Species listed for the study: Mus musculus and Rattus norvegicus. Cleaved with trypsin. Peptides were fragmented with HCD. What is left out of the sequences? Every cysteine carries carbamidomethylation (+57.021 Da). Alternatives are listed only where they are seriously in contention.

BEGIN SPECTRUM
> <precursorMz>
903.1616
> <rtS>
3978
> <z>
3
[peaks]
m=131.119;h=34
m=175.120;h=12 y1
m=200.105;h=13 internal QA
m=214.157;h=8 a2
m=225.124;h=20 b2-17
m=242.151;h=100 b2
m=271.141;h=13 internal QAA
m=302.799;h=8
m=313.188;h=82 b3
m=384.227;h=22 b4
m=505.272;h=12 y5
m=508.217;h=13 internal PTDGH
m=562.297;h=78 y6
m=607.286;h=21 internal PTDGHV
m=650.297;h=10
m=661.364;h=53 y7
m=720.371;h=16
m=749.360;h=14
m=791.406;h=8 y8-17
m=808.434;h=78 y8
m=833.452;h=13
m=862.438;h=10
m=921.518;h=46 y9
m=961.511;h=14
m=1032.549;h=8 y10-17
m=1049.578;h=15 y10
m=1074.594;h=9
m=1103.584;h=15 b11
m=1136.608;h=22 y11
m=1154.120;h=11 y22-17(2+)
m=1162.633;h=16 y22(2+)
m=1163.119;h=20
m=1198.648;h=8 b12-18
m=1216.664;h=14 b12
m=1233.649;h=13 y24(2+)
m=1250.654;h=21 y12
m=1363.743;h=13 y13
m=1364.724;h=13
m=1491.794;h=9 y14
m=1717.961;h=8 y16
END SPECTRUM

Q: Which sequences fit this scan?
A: IQAAPTDGHVLLQLNSQLFVGGTATR
Confidence: 0.99

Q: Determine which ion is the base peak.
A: The peak at m/z 242.151 is the ion b2, which here means the first 2 residues (IQ), charge 1+.

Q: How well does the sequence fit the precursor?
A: The error is +6.5 ppm relative to the theoretical m/z of 903.1557.

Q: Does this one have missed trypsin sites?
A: It has none.

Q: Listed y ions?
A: y1, y5, y6, y7, y8, y9, y10, y11, y12, y13, y14, y16, y22 and y24.